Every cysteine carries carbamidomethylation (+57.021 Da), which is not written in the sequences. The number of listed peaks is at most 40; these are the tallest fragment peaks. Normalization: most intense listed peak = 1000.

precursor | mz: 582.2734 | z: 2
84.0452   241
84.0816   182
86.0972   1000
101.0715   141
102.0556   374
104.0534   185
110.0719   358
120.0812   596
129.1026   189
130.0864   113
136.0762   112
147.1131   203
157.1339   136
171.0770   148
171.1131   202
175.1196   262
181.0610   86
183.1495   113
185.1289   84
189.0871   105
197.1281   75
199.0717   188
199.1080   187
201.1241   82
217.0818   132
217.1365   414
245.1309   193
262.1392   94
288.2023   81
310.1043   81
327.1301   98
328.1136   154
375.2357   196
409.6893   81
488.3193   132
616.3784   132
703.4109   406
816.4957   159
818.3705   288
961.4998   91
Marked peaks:
84.0816,immonium K-17
104.0534,immonium M
120.0812,immonium F
129.1026,y1-18
130.0864,y1-17
147.1131,y1
217.1365,a2
245.1309,b2
262.1392,y2
327.1301,internal PND
409.6893,y7^2
818.3705,y7
Possible sequences:
1) FPTPNDMVDK | probable, 90%
PTMs: none | Elemental formula: C51H78N12O17S | Precursor mass error: -0.5 ppm | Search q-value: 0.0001

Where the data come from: The digesting enzyme was trypsin. These are HCD spectra.